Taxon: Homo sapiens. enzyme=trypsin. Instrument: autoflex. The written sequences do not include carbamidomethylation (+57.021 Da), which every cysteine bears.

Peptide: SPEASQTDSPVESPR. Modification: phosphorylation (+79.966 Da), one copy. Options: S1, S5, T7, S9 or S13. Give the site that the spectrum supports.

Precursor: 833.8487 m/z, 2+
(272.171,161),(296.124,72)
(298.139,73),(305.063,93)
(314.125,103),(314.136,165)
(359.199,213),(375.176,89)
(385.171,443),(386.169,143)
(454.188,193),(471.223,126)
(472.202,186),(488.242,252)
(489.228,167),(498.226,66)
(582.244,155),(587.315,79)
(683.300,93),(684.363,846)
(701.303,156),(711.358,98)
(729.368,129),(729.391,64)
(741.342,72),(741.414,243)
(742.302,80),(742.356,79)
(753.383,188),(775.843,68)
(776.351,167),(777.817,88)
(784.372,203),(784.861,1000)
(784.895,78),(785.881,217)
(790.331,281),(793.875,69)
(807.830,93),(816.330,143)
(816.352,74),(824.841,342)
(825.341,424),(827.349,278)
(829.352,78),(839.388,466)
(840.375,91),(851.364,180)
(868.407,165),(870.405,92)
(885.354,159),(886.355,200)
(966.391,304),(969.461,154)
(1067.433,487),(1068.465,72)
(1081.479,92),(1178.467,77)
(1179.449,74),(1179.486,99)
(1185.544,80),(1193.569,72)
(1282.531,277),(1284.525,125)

The evidence from b(7) at 701.303, y(7) at 851.364 and y(8) at 966.391 fits S9 and not T7. Supporting ion data: b(5) at 472.202, y(8) at 966.391 and y(9) at 1067.433. Fit: S9, not S5. Fits S9, not S13: y(3) at 359.199, y(4) at 488.242 and y(6) at 684.363. The modification is on S9: SPEASQTDS[Phospho]PVESPR.

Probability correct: 99%
Labelled peaks: {"272.17": "y(2)", "296.12": "b(3)-H2O", "298.14": "int PEA", "314.14": "b(3)", "359.20": "y(3)", "385.17": "b(4)", "454.19": "b(5)-H2O", "471.22": "y(4)-NH3", "472.20": "b(5)", "488.24": "y(4)", "582.24": "b(6)-H2O", "587.32": "y(5)", "683.30": "b(7)-H2O", "684.36": "y(6)", "701.30": "b(7)", "741.34": "y(14)-H3PO4^2", "753.38": "y(7)-H3PO4", "784.86": "parent-H3PO4^2", "790.33": "y(14)^2", "816.33": "b(8)", "824.84": "parent-H2O^2", "825.34": "parent-NH3^2", "851.36": "y(7)", "868.41": "y(8)-H3PO4", "885.35": "b(9)-H3PO4", "966.39": "y(8)", "969.46": "y(9)-H3PO4", "1067.43": "y(9)", "1081.48": "b(11)-H3PO4", "1178.47": "y(10)-NH3", "1179.45": "b(11)", "1282.53": "y(11)"}